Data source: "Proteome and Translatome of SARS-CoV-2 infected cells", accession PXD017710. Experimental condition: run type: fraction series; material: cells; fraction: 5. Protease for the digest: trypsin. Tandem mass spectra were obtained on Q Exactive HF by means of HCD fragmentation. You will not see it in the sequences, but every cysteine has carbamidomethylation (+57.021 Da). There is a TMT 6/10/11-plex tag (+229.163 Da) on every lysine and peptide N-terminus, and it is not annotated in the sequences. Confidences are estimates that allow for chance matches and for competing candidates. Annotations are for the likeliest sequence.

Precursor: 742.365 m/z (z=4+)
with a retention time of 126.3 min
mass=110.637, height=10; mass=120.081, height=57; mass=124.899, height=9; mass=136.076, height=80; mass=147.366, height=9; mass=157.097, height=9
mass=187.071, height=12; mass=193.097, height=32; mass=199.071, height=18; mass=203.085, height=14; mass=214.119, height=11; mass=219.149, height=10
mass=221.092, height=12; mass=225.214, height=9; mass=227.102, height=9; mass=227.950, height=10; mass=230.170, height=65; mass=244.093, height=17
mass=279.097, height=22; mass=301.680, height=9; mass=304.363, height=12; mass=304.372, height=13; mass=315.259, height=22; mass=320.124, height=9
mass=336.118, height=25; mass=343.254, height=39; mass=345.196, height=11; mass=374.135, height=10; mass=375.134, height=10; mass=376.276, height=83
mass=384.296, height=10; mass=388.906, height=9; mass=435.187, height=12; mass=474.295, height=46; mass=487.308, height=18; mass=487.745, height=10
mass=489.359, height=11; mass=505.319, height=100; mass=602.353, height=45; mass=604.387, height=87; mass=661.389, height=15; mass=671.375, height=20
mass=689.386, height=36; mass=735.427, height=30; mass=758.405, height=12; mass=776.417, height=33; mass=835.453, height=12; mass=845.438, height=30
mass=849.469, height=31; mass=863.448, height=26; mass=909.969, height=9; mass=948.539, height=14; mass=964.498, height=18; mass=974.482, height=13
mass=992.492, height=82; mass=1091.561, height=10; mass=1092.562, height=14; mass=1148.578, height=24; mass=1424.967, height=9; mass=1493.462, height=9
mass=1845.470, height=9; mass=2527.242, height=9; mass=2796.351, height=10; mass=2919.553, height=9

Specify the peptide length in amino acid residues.
A total of 23 residues.

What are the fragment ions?
y(1)+ +K (376.28), y(2)+ +E (505.32), y(3)+ +V (604.39), y(4)+ +M (735.43), y(5)+ +N (849.47), y(6)+ +V (948.54), b(1)+ +I (343.25), b(2)+ +M (474.30), b(3)+ +Q (602.35), b(4)+ +S (689.39), b(5)+ +S (776.42), b(6)+ +S (863.45), b(7)+ +E (992.49), b(8)+ +V (1091.56), b(9)+ +G (1148.58), y(2)-H2O+ (487.31), b(4)-H2O+ (671.38), b(5)-H2O+ (758.41), b(6)-H2O+ (845.44), b(7)-H2O+ (974.48), a(1)+ (315.26), a(4)+ (661.39), a(6)+ (835.45), a(7)+ (964.50), int(VG) (157.10), int(DA) (187.07), int(GY-CO) (193.10), int(AM) (203.09), int(VN) (214.12), int(GY) (221.09), int(AGD) (244.09), int(YD) (279.10), int(GDF) (320.12), int(GYD) (336.12), int(MAGD) (375.13), int(VGYD) (435.19), F immonium (120.08), Y immonium (136.08), intact tag (230.17)

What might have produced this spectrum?
* IMQSSSEVGYDAMAGDFVNMVEK [confident, 99%]